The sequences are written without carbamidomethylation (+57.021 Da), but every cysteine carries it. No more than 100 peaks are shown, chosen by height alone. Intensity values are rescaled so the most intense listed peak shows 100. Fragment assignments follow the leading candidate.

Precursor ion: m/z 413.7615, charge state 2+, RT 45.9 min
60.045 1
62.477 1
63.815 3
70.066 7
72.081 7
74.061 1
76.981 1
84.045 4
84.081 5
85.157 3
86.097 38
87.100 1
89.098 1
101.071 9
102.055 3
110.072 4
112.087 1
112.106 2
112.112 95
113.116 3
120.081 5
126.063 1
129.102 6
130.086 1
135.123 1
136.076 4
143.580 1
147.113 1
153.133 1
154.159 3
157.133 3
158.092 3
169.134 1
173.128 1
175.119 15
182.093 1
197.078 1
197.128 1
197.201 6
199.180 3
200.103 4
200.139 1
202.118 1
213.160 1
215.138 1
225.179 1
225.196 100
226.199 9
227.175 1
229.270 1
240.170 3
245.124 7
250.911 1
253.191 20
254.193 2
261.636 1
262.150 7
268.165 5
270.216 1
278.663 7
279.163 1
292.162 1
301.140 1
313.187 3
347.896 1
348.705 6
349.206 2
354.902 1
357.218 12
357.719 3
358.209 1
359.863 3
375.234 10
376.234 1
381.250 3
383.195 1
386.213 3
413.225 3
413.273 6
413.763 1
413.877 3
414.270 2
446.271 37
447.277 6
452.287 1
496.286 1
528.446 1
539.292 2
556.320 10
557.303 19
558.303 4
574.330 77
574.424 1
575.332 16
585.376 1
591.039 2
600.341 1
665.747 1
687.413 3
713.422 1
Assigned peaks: 175.119 y1 | 262.150 y2 | 375.234 y3 | 446.271 y4 | 574.330 y5 | 687.413 y6 | 253.191 b2 | 381.250 b3 | 452.287 b4 | 158.092 y1-17 | 245.124 y2-17 | 358.209 y3-17 | 556.320 y5-18 | 557.303 y5-17 | 278.663 y5-18^2+ | 112.112 a1 | 225.196 a2 | 413.763 precursor^2+ | 200.103 int. QA | 313.187 int. LQA | 60.045 imm(S) | 84.045 imm(Q-17) | 86.097 imm(L/I) | 101.071 imm(Q) | 112.087 imm(R-17) | 87.100 imm(L/I) isotope | 113.116 a1 isotope | 226.199 a2 isotope | 254.193 b2 isotope | 279.163 y5-18^2+ isotope | 376.234 y3 isotope | 447.277 y4 isotope | 558.303 y5-17 isotope | 575.332 y5 isotope
Possible sequences:
1. [Delta:H(2)C(2)]-LLQAISR	fairly high
Mods: an acetaldehyde adduct on the N-terminus; Calculated mass: 825.5072 Da; Explained intensity: 78%; Cleavages seen: 6 of 6; Residues the ladder does not order: none

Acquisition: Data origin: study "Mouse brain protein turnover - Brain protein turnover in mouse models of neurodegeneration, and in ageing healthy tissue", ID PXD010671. Organism(s): Mus musculus. Sample conditions: medium: heavy lysine (13C6-lysine) diet. The protease used was trypsin. Spectra from Q Exactive, fragmentation method HCD.